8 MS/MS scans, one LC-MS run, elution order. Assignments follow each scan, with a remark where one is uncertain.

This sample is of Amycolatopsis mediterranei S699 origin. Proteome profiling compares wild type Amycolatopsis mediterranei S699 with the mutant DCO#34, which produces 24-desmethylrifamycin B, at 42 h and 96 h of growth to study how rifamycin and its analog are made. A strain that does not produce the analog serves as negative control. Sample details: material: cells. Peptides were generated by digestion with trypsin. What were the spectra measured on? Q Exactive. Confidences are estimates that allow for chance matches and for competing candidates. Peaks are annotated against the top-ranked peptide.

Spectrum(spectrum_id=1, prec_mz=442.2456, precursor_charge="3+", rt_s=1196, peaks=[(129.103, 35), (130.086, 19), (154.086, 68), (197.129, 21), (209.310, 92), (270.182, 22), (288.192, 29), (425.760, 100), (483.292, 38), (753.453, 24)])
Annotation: 483.29 y5; 753.45 y8; 425.76 y9 2+; 129.10 y1-H2O; 130.09 y1-NH3
Ranked matches:
* QSSTAPAAKPAPAK - low, 60%
Neutral mass: 1323.715 Da

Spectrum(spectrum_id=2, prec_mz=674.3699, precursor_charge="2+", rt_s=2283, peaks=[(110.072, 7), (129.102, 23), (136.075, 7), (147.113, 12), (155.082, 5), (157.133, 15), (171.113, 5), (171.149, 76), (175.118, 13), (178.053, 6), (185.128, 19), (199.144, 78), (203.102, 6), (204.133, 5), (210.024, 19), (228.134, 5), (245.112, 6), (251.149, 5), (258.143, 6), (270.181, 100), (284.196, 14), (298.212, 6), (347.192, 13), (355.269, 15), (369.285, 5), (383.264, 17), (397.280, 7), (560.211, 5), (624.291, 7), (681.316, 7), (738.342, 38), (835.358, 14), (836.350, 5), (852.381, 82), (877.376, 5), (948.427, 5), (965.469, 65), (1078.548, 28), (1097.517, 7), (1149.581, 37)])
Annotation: 147.11 y1; 347.19 y3; 624.29 y6; 681.32 y7; 738.34 y8; 852.38 y9; 965.47 y10; 1078.55 y11; 1149.58 y12; 199.14 b2; 270.18 b3; 383.26 b4; 129.10 y1-H2O; 258.14 y2-H2O; 835.36 y9-NH3; 948.43 y10-NH3; 171.15 a2; 355.27 a4; 157.13 internal AL-CO; 171.11 internal VA; 185.13 internal AL; 228.13 internal LN; 284.20 internal VAL; 298.21 internal ALL; 397.28 internal VALL; 136.08 imm. Y
Ranked matches:
* VVALLNGGGGYAEK - high, 99%
Organism: Amycolatopsis mediterranei
Neutral mass: 1346.725 Da

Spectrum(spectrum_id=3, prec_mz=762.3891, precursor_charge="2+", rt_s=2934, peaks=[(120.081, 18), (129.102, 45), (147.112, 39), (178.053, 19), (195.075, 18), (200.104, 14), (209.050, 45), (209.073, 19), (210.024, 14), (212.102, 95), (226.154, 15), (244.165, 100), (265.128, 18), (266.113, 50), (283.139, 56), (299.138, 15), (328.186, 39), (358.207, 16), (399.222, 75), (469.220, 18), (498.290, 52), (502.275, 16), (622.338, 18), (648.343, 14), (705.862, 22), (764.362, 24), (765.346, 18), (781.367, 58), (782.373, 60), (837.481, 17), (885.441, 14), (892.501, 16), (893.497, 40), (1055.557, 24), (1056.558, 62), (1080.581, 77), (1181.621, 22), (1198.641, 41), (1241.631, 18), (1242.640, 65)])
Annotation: 147.11 y1; 244.17 y2; 358.21 y3; 892.50 y8; 1055.56 y9; 1241.63 y10; 212.10 b2; 283.14 b3; 469.22 b4; 129.10 y1-H2O; 226.15 y2-H2O; 195.08 b2-NH3; 265.13 b3-H2O; 266.11 b3-NH3
Ranked matches:
* NPAWYHNLVANPK - high, 99%
Organism: Amycolatopsis mediterranei
Neutral mass: 1522.764 Da

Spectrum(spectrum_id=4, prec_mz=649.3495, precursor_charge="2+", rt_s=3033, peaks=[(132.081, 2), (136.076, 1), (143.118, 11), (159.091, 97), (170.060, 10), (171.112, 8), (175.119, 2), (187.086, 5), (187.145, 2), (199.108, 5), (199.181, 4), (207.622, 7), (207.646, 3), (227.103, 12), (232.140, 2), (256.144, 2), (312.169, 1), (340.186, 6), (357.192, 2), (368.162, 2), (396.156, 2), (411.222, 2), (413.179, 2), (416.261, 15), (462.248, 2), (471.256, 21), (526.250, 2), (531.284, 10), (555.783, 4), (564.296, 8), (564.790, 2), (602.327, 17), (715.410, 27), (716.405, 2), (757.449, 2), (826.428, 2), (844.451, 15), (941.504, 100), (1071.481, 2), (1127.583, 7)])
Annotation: 175.12 y1; 232.14 y2; 416.26 y4; 531.28 y5; 602.33 y6; 715.41 y7; 844.45 y8; 941.50 y9; 471.26 y9 2+; 1127.58 y10; 564.30 y10 2+; 171.11 b2; 357.19 b3; 462.25 y9-H2O 2+; 555.78 y10-NH3 2+; 143.12 a2; 199.11 internal PE-CO; 227.10 internal PE; 340.19 internal PEL; 411.22 internal PELA; 413.18 internal WPE; 526.25 internal PELAD; 159.09 imm. W
Ranked matches:
* AVWPELADAIGR - high, 99%
Organism: Amycolatopsis mediterranei
Neutral mass: 1296.684 Da

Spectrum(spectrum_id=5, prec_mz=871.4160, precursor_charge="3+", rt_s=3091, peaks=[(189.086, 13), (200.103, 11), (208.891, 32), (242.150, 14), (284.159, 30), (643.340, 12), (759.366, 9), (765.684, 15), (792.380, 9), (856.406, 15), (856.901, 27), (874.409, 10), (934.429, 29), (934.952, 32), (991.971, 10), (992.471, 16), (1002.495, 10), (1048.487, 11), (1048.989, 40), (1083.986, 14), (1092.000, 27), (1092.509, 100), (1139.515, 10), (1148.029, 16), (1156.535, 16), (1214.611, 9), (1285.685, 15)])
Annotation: 856.41 y14 2+; 1048.49 y18 2+; 1092.00 y19 2+; 189.09 b2; 284.16 b3-H2O; 856.90 y14 2+ isotope
Ranked matches:
* TSLQSNNGVESVVFENRDQAFDR - low, 60%
Neutral mass: 2611.226 Da

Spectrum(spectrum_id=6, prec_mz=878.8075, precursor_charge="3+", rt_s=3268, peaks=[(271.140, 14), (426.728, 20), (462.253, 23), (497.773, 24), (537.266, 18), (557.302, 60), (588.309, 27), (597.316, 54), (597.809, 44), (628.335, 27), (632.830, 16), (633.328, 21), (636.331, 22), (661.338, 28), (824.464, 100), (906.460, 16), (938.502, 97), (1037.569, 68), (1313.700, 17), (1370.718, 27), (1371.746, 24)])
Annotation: 557.30 y5; 628.34 y6; 824.46 y8; 938.50 y9; 1037.57 y10; 1313.70 y12; 1370.72 y13; 537.27 b6-NH3; 636.33 b7-NH3; 906.46 b10-NH3; 271.14 internal AQA
Ranked matches:
* QPVSAAVAQAAQAAGYLVNPVAPDAVR - fairly high, 90%
Organism: Amycolatopsis mediterranei
Neutral mass: 2633.401 Da

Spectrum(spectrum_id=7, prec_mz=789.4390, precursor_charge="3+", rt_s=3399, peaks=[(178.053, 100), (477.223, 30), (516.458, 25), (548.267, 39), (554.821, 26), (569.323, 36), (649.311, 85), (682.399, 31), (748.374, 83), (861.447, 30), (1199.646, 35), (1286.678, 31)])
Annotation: 477.22 y5; 649.31 y7; 748.37 y8; 1199.65 y13; 1286.68 y14; 569.32 b6; 682.40 b7
Ranked matches:
* VDVLAALAQQASPAAVLVTASGEGK - fairly high, 90%
Organism: Amycolatopsis mediterranei
Neutral mass: 2365.295 Da

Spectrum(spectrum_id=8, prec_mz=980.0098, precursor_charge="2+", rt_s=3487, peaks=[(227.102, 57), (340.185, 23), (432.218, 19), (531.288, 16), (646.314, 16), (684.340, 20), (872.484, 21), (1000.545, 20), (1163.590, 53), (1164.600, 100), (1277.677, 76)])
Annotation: 432.22 y3; 531.29 y4; 646.31 y5; 872.48 y7; 1000.55 y8; 1163.59 y9; 340.19 internal PEL
Ranked matches:
* DIDPELLYQLIDVQER - fairly high, 90%
Organism: Amycolatopsis mediterranei
Neutral mass: 1958.005 Da